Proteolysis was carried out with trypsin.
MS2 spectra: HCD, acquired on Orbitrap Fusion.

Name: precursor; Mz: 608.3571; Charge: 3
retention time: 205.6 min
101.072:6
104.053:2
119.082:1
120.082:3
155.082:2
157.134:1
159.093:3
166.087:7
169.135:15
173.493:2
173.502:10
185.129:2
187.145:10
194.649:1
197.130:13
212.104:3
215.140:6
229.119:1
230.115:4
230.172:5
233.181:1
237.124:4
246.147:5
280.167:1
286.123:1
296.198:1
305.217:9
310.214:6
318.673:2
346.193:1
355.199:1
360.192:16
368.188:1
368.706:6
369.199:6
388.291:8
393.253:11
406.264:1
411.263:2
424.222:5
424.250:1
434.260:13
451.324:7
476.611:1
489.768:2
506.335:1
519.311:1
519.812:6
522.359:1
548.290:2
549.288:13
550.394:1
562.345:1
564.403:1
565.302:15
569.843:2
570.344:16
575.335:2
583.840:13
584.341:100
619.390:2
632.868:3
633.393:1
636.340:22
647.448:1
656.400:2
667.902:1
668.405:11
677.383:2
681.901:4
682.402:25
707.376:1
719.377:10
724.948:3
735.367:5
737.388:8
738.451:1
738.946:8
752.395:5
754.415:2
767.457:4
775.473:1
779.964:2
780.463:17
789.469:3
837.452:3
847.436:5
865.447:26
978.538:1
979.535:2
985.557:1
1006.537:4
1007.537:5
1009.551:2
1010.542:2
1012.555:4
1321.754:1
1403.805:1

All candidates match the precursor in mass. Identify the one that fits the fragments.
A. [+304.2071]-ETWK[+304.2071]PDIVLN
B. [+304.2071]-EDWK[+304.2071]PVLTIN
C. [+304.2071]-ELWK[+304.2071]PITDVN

[+304.2071]-EDWK[+304.2071]PVLTIN, listed as B.

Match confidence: firm, 99%
Peak identities:
246.15  y2
656.40  y6
434.26  b1
549.29  b2
735.37  b3
584.34  b4(2+)
632.87  b5(2+)
682.40  b6(2+)
738.95  b7(2+)
789.47  b8(2+)
229.12  y2-NH3
575.34  b4-H2O(2+)
780.46  b8-H2O(2+)
406.26  a1
707.38  a3
310.21  int(PVL)
411.26  int(PVLT)
159.09  immonium W
305.22  cleaved tag